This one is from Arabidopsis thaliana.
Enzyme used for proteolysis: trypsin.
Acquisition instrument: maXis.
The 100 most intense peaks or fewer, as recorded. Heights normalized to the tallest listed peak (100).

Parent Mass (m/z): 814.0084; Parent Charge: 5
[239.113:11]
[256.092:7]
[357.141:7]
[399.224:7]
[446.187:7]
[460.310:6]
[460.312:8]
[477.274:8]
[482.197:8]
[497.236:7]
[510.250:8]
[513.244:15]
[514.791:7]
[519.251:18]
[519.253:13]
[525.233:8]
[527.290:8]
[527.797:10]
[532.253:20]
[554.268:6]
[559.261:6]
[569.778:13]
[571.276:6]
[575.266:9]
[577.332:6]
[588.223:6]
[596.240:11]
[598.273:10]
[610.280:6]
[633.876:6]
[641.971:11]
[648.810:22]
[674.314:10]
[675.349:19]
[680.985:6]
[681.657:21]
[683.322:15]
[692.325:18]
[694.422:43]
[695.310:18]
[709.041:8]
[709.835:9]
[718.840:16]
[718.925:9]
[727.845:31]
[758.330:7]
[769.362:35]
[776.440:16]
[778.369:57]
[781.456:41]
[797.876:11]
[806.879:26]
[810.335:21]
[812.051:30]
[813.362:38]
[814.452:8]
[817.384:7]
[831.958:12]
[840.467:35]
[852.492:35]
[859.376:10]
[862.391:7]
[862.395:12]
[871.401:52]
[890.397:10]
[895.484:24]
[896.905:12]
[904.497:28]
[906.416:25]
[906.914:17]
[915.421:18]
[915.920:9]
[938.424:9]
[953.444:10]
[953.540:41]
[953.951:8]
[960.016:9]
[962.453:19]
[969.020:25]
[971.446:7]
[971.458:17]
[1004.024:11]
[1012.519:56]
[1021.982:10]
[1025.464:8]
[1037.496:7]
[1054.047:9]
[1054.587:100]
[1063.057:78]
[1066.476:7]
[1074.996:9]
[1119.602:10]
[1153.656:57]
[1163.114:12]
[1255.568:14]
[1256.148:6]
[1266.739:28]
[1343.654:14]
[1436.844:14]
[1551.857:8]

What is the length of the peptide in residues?
Residues: 40.

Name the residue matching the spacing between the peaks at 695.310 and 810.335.
The interval measures 115.025 and matches aspartate (D), residue mass 115.027.

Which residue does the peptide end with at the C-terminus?
Lysine (K).

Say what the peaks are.
y4	460.312
y6	694.422
y7	781.456
y8	852.492
y9	953.540
y9(2+)	477.274
y10	1054.587
y10(2+)	527.797
y11	1153.656
y11(2+)	577.332
y12	1266.739
y12(2+)	633.876
y14	1436.844
y14(2+)	718.925
y15	1551.857
y15(2+)	776.440
y16(2+)	840.467
y17(2+)	904.497
y18(2+)	969.020
y20(2+)	1063.057
y20(3+)	709.041
y21(2+)	1119.602
y22(2+)	1163.114
y24(2+)	1256.148
b2	239.113
b5	482.197
b6	596.240
b7	695.310
b8	810.335
b9	938.424
b10	1037.496
b10(2+)	519.253
b11(2+)	569.778
b13(2+)	648.810
b14(2+)	692.325
b15(2+)	727.845
b16(2+)	778.369
b16(3+)	519.251
b17(2+)	806.879
b18(2+)	871.401
b19(3+)	610.280
b20(2+)	971.458
b21(2+)	1021.982
b21(3+)	681.657
y16-17(2+)	831.958
y17-18(2+)	895.484
y18-18(2+)	960.016
y19-17(2+)	1004.024
y20-18(2+)	1054.047
b10-18(2+)	510.250
b14-18(2+)	683.322
b15-18(2+)	718.840
b16-18(2+)	769.362
b17-18(2+)	797.876
b18-18(2+)	862.395
b20-18(2+)	962.453
internal N(deam)GLL	399.224
internal TSEQ	446.187

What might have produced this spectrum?
HTGADNVDKVTSASATGESLTSEQQN(deam)GLLVTTASPHSLLK [99%]

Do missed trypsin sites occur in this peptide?
missed=1; after K9.

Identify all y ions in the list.
y4, y6, y7, y8, y9, y10, y11, y12, y14, y15, y16, y17, y18, y20, y21, y22 and y24.

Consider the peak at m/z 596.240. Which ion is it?
It is b6 at m/z 596.240: the first 6 residues (HTGADN), charge 1+.